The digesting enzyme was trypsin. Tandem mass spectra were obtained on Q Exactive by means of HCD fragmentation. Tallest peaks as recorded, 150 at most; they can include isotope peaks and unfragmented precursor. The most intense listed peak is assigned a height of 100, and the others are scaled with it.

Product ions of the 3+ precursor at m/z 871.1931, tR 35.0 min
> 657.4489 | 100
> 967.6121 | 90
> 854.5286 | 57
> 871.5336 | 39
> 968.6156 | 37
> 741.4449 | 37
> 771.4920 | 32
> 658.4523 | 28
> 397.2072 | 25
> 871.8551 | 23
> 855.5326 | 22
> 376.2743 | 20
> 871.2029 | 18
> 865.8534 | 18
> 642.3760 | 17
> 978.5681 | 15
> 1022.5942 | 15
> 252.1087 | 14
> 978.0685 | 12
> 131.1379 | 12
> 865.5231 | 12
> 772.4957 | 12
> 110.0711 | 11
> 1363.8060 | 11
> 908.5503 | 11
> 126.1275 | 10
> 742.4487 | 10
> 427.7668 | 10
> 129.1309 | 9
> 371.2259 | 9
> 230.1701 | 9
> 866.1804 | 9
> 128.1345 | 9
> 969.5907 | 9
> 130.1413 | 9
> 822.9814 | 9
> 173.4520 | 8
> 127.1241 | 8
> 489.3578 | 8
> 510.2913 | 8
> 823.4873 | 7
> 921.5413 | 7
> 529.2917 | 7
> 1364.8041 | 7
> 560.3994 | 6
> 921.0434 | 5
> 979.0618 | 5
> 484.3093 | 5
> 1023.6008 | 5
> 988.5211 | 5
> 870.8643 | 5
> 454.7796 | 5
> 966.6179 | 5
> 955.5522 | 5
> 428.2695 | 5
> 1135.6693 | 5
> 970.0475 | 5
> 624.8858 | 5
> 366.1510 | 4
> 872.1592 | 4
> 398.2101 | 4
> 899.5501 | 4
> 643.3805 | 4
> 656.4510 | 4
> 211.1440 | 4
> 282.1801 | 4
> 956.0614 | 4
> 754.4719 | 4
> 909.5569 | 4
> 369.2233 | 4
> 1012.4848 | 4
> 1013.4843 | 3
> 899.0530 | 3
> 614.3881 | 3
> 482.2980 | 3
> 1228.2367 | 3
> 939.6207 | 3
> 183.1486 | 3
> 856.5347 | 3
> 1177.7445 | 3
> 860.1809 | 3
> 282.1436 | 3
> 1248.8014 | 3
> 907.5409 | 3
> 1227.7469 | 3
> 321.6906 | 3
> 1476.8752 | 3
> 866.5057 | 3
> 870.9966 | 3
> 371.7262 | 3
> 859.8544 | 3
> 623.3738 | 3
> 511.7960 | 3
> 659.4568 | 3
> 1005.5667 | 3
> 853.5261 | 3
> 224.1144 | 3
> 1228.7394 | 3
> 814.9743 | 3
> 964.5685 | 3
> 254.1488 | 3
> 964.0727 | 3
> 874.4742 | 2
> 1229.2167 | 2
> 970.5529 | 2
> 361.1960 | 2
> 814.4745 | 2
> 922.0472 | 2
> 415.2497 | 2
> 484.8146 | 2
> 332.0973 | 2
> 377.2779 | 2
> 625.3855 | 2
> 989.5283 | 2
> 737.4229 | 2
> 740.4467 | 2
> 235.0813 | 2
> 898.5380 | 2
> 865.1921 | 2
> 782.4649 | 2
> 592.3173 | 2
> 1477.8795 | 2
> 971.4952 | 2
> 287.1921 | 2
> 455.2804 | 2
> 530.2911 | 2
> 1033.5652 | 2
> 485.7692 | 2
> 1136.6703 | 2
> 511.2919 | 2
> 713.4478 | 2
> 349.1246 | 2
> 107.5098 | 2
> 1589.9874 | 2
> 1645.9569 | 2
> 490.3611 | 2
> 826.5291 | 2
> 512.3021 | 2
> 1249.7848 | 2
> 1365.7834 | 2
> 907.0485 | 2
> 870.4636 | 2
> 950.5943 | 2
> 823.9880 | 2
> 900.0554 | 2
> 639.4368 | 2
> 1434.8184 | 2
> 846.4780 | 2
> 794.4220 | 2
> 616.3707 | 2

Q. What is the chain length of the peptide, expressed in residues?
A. Number of residues: 20.

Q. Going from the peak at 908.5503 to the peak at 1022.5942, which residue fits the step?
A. Difference 114.0439, in line with asparagine (N) (residue mass 114.0429).

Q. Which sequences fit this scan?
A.
- (tmt)-GQNLVLIPLADLINHNPAIK(tmt) - very high

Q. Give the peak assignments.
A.
ion	m/z
y1	376.2743
y2	489.3578
y3	560.3994
y4	657.4489
y5	771.4920
y6	908.5503
y6 2+	454.7796
y7	1022.5942
y7 2+	511.7960
y8	1135.6693
y9 2+	624.8858
y11	1434.8184
y13 2+	822.9814
b1	287.1921
b2	415.2497
b3	529.2917
b4	642.3760
b5	741.4449
b6	854.5286
b7	967.6121
b9	1177.7445
b10	1248.8014
b11	1363.8060
b12	1476.8752
b13	1589.9874
b15 2+	921.0434
b16 2+	978.0685
y4-H2O	639.4368
y5-NH3	754.4719
y7-NH3	1005.5667
y9-NH3 2+	616.3707
y13-NH3 2+	814.4745
b7-NH3	950.5943
a5	713.4478
a6	826.5291
a7	939.6207
p-H2O 3+	865.1921
p-NH3 3+	865.5231
internal IP-CO	183.1486
internal IP	211.1440
internal NH-CO	224.1144
internal NH	252.1087
internal PLA	282.1801
internal NHN	366.1510
internal PLAD	397.2072
internal PLADL	510.2913
internal PLADLI	623.3738
immonium H	110.0711
whole tag	230.1701
reporter	126.1275
reporter	127.1241
reporter	128.1345
reporter	129.1309
reporter	130.1413
reporter	131.1379
y1 13C	377.2779
internal PLAD 13C	398.2101
y6 2+ 13C	455.2804
y2 13C	490.3611
internal PLADL 13C	511.2919
y7 2+ 13C	512.3021
b3 13C	530.2911
y9 2+ 13C	625.3855
b4 13C	643.3805
y4 13C	658.4523
y4 13C2	659.4568
b5 13C	742.4487
y5 13C	772.4957
y13-NH3 2+ 13C	814.9743
y13 2+ 13C	823.4873
y13 2+ 13C2	823.9880
b6 13C	855.5326
b6 13C2	856.5347
p-NH3 3+ 13C	865.8534
p-NH3 3+ 13C2	866.1804
y6 13C	909.5569
b15 2+ 13C	921.5413
b15 2+ 13C2	922.0472
b7 13C	968.6156
b16 2+ 13C	978.5681
b16 2+ 13C2	979.0618
y7 13C	1023.6008
y8 13C	1136.6703
b11 13C	1364.8041
b12 13C	1477.8795

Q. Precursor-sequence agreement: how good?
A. Against the calculated m/z of 871.1948, the error is -2.0 ppm.

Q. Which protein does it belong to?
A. [Fructose-bisphosphate aldolase]-lysine N-methyltransferase, chloroplastic (LSMT-L, Q9XI84), residues 224 to 243 (shared; other genes: 2).